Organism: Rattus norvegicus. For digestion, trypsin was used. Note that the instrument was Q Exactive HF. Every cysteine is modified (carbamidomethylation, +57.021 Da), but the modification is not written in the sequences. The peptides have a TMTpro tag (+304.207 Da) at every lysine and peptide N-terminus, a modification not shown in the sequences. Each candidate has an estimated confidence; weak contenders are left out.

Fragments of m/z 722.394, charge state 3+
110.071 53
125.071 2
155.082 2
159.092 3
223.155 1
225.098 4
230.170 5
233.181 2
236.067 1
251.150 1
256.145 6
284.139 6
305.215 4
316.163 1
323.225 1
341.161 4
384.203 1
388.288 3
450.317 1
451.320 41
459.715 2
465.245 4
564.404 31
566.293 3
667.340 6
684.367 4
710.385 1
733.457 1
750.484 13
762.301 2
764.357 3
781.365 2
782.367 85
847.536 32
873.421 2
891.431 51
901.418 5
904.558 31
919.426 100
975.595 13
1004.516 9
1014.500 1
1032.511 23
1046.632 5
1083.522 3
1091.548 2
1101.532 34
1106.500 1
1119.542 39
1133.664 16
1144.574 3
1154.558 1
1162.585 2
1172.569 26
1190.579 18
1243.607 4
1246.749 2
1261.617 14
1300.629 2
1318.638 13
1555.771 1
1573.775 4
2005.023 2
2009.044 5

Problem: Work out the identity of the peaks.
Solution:
| m/z | ion |
|---|---|
| 451.320 | y1 |
| 564.404 | y2 |
| 750.484 | y3 |
| 847.536 | y4 |
| 904.558 | y5 |
| 975.595 | y6 |
| 1046.632 | y7 |
| 1133.664 | y8 |
| 1246.749 | y9 |
| 465.245 | b1 |
| 566.293 | b2 |
| 667.340 | b3 |
| 782.367 | b4 |
| 919.426 | b5 |
| 1032.511 | b6 |
| 1119.542 | b7 |
| 1190.579 | b8 |
| 1261.617 | b9 |
| 1318.638 | b10 |
| 733.457 | y3-NH3 |
| 764.357 | b4-H2O |
| 901.418 | b5-H2O |
| 1014.500 | b6-H2O |
| 1101.532 | b7-H2O |
| 1172.569 | b8-H2O |
| 1243.607 | b9-H2O |
| 1300.629 | b10-H2O |
| 891.431 | a5 |
| 1004.516 | a6 |
| 1091.548 | a7 |
| 1162.585 | a8 |
| 155.082 | int(GP) |
| 223.155 | int(HI-CO) |
| 251.150 | int(HI) |
| 256.145 | int(PW-CO) |
| 284.139 | int(PW) |
| 341.161 | int(GPW) |
| 110.071 | imm H |
| 159.092 | imm W |
| 305.215 | intact tag |

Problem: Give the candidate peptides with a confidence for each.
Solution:
1. CTTDHISAAGPWLK (confidence 99%)

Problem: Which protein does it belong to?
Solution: Aconitate hydratase, mitochondrial (Aco2, Q9ER34), residues 592 to 605.

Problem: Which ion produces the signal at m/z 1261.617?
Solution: For m/z 1261.617, the assignment is b9: the first 9 residues (CTTDHISAA), charge 1+.

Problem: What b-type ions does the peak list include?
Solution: b1, b2, b3, b4, b5, b6, b7, b8, b9 and b10.

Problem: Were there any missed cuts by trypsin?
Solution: There are none.